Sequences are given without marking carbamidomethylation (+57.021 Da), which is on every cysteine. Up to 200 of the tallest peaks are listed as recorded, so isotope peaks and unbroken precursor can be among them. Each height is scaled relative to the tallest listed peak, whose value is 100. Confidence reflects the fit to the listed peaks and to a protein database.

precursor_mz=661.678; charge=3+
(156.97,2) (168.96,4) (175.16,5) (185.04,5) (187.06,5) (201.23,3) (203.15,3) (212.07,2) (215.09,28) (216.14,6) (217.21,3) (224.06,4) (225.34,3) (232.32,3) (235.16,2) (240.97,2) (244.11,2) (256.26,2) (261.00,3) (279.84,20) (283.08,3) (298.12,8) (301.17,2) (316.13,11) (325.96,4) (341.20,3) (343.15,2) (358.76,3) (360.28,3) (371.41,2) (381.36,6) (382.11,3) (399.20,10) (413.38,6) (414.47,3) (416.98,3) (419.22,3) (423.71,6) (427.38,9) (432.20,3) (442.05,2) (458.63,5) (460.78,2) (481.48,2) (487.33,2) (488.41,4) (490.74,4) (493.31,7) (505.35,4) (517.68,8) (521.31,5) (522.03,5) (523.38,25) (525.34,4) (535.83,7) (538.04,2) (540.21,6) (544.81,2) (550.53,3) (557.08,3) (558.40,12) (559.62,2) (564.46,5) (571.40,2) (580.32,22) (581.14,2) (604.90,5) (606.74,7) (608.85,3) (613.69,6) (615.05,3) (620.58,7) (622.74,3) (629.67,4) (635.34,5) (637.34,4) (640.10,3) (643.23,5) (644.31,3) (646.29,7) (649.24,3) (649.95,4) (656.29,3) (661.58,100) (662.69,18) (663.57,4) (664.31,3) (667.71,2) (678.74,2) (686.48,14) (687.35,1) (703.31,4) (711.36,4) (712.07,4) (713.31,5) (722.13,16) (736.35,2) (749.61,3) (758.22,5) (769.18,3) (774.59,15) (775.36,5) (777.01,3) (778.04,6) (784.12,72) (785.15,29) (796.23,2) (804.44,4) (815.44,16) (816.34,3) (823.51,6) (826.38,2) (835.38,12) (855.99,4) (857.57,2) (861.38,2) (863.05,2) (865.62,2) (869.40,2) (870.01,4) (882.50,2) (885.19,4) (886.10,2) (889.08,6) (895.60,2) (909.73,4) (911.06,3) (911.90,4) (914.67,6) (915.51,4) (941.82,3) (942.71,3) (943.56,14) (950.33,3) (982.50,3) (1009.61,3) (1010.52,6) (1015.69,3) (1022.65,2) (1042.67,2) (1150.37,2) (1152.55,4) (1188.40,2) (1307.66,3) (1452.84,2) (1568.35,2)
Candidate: VDTTPNQGKKVEGAPTQGR
Conf.: almost certain
PTMs: none
Elemental formula: C82H139N27O30
Theoretical neutral mass: 1982.0181 Da
Source protein: Ribosome-binding protein 1 (RRBP1, Q9P2E9)
Residues: 272-290
Organism: Homo sapiens
Neutral mass: 1982.012 Da
Order not fixed by the main ion series: V1-D2, P5-K9, G13-A14, P15-T16
Fragment matches: 175.16 (y1+); 215.09 (b2+); 232.32 (y2+); 279.84 (y5++); 298.12 (b3-H2O+); 316.13 (b3+); 360.28 (y3+); 399.20 (b4-H2O+); 523.38 (y15+++); 540.21 (y5-H2O+); 558.40 (y5+); 686.48 (y7+); 687.35 (y7+ isotope); 784.12 (y15++); 815.44 (y8+); 816.34 (y8+ isotope); 914.67 (y9+); 915.51 (y9+ isotope); 1042.67 (y10+)

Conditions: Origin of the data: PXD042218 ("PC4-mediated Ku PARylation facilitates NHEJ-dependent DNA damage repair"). Origin (species): Homo sapiens. Experimental condition: strain: Huh7; material: cell lysate; treatment: immunoprecipitation with anti-PC4 antibody; extract: anti-PC4 immunoprecipitate. Proteins were digested with trypsin. Run on Orbitrap Fusion, fragmented with HCD. MS2 resolution: low (0.5 m/z tolerance).